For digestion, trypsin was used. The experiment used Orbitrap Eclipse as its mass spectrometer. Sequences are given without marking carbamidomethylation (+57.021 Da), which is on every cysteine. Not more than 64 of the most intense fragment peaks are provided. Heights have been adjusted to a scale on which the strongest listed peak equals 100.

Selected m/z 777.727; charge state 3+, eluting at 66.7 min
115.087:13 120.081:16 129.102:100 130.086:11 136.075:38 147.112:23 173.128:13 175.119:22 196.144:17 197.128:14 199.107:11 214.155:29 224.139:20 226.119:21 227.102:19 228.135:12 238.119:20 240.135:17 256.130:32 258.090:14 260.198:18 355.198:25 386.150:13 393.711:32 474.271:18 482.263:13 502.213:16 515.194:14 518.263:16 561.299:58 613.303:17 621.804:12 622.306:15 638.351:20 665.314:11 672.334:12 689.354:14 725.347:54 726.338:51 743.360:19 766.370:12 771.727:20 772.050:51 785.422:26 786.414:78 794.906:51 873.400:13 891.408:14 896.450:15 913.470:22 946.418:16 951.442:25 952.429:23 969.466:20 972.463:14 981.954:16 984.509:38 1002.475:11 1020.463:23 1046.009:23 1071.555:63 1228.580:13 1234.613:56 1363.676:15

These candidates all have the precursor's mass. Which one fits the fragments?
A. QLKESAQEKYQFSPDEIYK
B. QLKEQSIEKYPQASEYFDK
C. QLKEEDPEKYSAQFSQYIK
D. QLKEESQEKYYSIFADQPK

Candidate C. Compare the matched b and y ions: 2 for A, 1 for B, 11 for C and 2 for D.

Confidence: probable
Peaks accounted for: 120.081 (imm F); 129.102 (y1-H2O); 130.086 (y1-NH3); 136.075 (imm Y); 147.112 (y1); 199.107 (internal-PE-CO); 214.155 (a2); 224.139 (b2-H2O); 227.102 (internal-PE); 260.198 (y2); 355.198 (internal-PEK); 482.263 (b4-NH3); 502.213 (internal-KEED); 518.263 (internal-PEKY); 621.804 (b10-H2O 2+); 622.306 (b10-NH3 2+); 638.351 (y5); 665.314 (b11-H2O 2+); 725.347 (b6-H2O); 726.338 (b6-NH3); 743.360 (b6); 771.727 (p-H2O 3+); 772.050 (p-NH3 3+); 785.422 (y6); 794.906 (y13 2+); 896.450 (y7-NH3); 913.470 (y7); 951.442 (b8-H2O); 952.429 (b8-NH3); 969.466 (b8); 972.463 (y16-H2O 2+); 984.509 (y8); 1071.555 (y9); 1234.613 (y10)